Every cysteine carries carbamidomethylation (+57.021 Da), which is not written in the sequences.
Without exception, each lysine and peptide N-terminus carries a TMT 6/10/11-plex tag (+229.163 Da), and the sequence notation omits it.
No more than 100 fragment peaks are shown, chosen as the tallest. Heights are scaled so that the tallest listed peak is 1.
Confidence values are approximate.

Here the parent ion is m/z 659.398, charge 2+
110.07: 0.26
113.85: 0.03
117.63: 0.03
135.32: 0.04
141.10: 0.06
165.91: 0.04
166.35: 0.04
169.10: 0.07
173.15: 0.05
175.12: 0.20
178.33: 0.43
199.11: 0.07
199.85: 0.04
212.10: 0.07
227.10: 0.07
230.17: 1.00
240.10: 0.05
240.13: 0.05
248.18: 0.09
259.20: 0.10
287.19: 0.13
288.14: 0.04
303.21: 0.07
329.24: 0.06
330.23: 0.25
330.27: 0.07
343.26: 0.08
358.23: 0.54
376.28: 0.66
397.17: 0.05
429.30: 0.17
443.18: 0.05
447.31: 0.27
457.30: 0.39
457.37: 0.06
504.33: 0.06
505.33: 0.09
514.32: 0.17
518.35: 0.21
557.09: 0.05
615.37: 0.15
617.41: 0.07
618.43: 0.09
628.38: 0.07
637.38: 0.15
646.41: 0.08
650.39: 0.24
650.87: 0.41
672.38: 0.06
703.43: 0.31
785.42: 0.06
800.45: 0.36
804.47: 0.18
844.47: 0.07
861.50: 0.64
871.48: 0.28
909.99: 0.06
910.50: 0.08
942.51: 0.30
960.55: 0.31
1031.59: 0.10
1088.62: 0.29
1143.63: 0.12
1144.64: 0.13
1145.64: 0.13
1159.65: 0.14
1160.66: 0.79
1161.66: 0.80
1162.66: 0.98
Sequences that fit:
#1 QVASGQAAK (0.65)
#2 QAVSGQAAK (0.10)
Identified fragments, taking the likeliest candidate: 230.17 -> cleaved tag; 330.23 -> a1; 358.23 -> b1; 376.28 -> y1; 429.30 -> a2; 447.31 -> y2; 457.30 -> b2; 518.35 -> y3; 615.37 -> b4; 646.41 -> y4; 650.39 -> p-H2O++; 703.43 -> y5; 800.45 -> b6; 844.47 -> y7-NH3; 861.50 -> y7; 871.48 -> b7; 942.51 -> b8

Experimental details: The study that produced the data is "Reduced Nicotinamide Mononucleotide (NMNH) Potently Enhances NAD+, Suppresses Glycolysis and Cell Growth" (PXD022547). The sample was obtained from Homo sapiens. Recorded for this sample: material: cultured cells. Enzyme used for proteolysis: trypsin. Instrument and fragmentation method: Orbitrap Fusion Lumos, HCD.